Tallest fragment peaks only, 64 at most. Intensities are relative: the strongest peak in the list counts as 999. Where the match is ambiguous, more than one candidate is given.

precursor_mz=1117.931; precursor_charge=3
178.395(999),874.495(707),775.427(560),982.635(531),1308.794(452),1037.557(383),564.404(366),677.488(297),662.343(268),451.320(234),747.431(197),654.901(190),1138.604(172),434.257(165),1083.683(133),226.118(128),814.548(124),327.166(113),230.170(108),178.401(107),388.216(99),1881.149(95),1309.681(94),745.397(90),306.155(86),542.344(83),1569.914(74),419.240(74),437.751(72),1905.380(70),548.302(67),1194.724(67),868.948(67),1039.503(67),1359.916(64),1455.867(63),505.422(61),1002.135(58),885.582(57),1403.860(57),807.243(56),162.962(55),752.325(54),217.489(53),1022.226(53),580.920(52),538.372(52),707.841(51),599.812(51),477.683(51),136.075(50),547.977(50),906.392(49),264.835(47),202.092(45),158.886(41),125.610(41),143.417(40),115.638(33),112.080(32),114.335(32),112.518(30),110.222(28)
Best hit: (+304.21)-ENNIVYTGNESSGINFPQTPAHLLK(+304.21)
Confidence: confident, 99%
Also possible: none close
Mods: a TMTpro tag on the N-terminus and a TMTpro tag on K25
Molecular formula: C137[13C]14H237N35[15N]4O46
Calculated monoisotopic mass: 3350.7756 Da
Backbone bonds with an ion: 18 of 24
Protein match: Securin (PDS1, P40316)
Protein positions: 9-33
Protein's organism: Saccharomyces cerevisiae
Observed mass: 3350.771 Da
Residues whose order the peaks leave open: G8-N9, E10-I14, P17-Q18
Peak identities: immonium Y 136.075, int PQ 226.118, int PAH 306.155, int PQT 327.166, int PAHL 419.240, b1 434.257, y1 451.320, y7(2+) 542.344, b2 548.302, y2 564.404, y9(2+) 654.901, b3 662.343, y3 677.488, a4 747.431, b4 775.427, y4 814.548, b5 874.495, y5 885.582, y6 982.635, b6 1037.557, y7 1083.683, b7 1138.604, y8-NH3 1194.724, y9 1308.794, b9 1309.681, y10 1455.867, y11 1569.914

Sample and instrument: Species: Saccharomyces cerevisiae. The sample: strain: W303; material: cells; genotype: wild type; medium: YEPD (yeast extract, peptone, glucose); method: TMT isobaric labelling. The sample was digested using trypsin. Peptides were fragmented with HCD.